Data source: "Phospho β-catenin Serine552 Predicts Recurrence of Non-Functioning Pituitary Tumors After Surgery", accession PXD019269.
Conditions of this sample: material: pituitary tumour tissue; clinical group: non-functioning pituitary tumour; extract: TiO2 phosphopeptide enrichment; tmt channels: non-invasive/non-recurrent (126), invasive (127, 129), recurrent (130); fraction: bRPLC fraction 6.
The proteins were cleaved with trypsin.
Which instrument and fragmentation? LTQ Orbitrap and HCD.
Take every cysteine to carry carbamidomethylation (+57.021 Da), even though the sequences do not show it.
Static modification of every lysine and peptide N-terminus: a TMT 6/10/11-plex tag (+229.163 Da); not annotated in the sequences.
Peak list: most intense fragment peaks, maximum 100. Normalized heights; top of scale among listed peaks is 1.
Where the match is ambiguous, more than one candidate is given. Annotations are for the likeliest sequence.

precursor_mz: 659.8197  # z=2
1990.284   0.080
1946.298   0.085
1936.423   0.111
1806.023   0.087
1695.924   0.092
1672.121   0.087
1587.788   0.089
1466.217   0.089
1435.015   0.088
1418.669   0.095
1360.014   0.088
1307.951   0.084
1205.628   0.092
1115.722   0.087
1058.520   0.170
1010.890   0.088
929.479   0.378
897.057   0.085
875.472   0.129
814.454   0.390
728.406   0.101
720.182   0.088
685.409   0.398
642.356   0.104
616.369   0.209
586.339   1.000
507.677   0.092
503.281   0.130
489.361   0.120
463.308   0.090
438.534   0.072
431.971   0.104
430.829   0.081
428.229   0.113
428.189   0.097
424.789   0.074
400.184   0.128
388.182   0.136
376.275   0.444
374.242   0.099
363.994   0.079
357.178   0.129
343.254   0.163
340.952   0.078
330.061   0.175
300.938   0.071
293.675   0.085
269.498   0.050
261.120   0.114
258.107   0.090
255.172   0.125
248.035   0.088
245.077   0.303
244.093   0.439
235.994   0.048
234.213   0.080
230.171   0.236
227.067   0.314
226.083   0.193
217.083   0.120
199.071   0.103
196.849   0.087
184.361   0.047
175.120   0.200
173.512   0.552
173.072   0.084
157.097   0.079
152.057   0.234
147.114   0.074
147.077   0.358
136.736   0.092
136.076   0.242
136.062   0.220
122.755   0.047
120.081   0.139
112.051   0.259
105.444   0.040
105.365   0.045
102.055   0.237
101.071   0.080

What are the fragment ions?
147.077 -> y1; 261.120 -> y2; 343.254 -> b1; 586.339 -> b3; 685.409 -> b4; 814.454 -> b5; 929.479 -> b6; 1058.520 -> b7; 244.093 -> y2-17; 101.071 -> imm Q; 102.055 -> imm E; 230.171 -> whole tag

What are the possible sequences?
LQDVEDENQ, probability 0.99

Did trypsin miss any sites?
There are none.

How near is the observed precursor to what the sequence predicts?
From the calculated m/z, 659.8198, an error of -0.2 ppm follows.